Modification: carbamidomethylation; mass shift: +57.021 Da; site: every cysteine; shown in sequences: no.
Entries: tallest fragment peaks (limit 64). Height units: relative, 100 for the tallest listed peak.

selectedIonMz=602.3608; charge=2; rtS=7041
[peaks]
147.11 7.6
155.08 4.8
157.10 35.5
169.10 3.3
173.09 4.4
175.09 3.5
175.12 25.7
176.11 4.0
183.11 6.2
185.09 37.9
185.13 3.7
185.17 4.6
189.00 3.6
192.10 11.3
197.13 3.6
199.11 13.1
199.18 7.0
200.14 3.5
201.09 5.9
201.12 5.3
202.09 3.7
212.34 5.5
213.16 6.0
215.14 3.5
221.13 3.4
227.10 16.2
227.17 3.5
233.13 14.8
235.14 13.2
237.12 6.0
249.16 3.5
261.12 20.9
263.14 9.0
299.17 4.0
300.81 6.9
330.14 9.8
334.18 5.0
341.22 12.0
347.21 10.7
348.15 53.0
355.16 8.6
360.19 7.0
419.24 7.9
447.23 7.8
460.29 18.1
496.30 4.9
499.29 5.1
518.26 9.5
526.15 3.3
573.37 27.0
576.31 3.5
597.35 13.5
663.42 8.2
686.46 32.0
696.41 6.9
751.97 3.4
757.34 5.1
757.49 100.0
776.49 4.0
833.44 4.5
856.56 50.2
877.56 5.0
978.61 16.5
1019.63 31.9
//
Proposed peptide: SPYVALLITAR - near certain
Elemental formula: C56H94N14O15; Calculated monoisotopic mass: 1202.7023 Da; Precursor error: +3.9 ppm; Explained intensity: 70%; Bonds covered: 8 of 10; Species: Rattus norvegicus
Interpreted peaks: 757.49 is y7 | 348.15 is b3 | 856.56 is y8 | 185.09 is b2 | 157.10 is a2 | 686.46 is y6 | 1019.63 is y9 | 573.37 is y5 | 175.12 is y1 | 261.12 is int. PY | 460.29 is y4 | 233.13 is int. PY-CO | 235.14 is int. YV-CO | 347.21 is y3 | 330.14 is b3-H2O | 518.26 is b5 | 263.14 is int. YV | 447.23 is b4 | 360.19 is int. PYV | 199.18 is int. LL-CO | 334.18 is int. YVA | 155.08 is int. TA-H2O | 173.09 is int. TA | 185.13 is int. AL | 197.13 is int. IT-H2O | 227.17 is int. LL | 215.14 is int. IT

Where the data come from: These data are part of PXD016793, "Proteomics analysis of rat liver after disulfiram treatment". Organism of origin: Rattus norvegicus. Sample details: strain: Sprague-Dawley; material: liver; treatment: disulfiram; dose: 100 mg/kg body weight; medium: standard diet; time: 12 weeks. The proteins underwent trypsin digestion. Acquisition: HCD on Q Exactive.